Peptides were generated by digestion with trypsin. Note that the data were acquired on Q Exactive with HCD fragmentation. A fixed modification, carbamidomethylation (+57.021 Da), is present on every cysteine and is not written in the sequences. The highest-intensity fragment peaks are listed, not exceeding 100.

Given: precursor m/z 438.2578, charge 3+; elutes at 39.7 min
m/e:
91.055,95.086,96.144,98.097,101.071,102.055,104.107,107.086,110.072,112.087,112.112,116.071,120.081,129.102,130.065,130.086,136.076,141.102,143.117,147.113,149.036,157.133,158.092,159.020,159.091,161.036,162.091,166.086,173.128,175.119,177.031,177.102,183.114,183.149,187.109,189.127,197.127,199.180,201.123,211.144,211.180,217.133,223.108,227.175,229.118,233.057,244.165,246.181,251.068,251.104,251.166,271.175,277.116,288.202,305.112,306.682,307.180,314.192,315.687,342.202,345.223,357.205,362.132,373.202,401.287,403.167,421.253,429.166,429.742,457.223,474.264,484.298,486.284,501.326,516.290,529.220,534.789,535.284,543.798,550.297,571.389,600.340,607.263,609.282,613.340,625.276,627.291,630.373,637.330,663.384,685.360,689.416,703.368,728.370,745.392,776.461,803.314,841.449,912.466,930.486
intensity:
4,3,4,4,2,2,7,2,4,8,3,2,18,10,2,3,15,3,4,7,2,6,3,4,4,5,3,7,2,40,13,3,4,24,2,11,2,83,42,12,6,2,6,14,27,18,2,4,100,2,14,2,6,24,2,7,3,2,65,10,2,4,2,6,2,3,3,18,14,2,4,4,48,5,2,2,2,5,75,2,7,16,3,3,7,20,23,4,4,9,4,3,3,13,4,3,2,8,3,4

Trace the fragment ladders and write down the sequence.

The precursor's neutral mass is 1311.752 Da, given m/z 438.2578 and charge 3+.

y-ion ladder, read starting at the C-terminus, from H2O plus a proton (19.018):
y1 175.119: +156.101 = R
y 501.326: +326.207 = an open gap
y 630.373: +129.047 = E
y 745.392: +115.019 = D
The last y ion falls 567.37 short of MH+, which corresponds to an open gap

Series: b; read from: N-terminus; start: a proton (1.007):
b2 227.175: +226.168 = a gap consistent with L/I + L/I
b3 342.202: +115.027 = D

Given the precursor mass, the b ion at 342.202 and the y ion at 745.392 break bonds that are 226.17 apart: a gap consistent with L/I + L/I

These steps get as far as (226.168 Da)D(226.17 Da)DE(326.207 Da)R, leaving the gaps open.

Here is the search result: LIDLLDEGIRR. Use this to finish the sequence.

LI weighs 226.168, for the gap of 226.168.
LL weighs 226.168, for the gap of 226.17.
GIR weighs 326.207, for the gap of 326.207.
Total: 1311.751 Da calculated, 1311.752 Da from the precursor.

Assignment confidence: 99%
Identified fragments: immonium E = 102.055, immonium R-NH3 = 112.087, y1-NH3 = 158.092, y1 = 175.119, a2 = 199.180, internal ID-CO = 201.123, b2 = 227.175, internal ID = 229.118, y4++ = 251.166, y5-H2O++ = 306.682, y2-NH3 = 314.192, y5++ = 315.687, b3 = 342.202, y6++ = 373.202, y7++ = 429.742, y4-NH3 = 484.298, y8++ = 486.284, y4 = 501.326, y9-H2O++ = 534.789, y9-NH3++ = 535.284, y9++ = 543.798, y10++ = 600.340, y5-NH3 = 613.340, y5 = 630.373, y6-NH3 = 728.370, y6 = 745.392, y7-NH3 = 841.449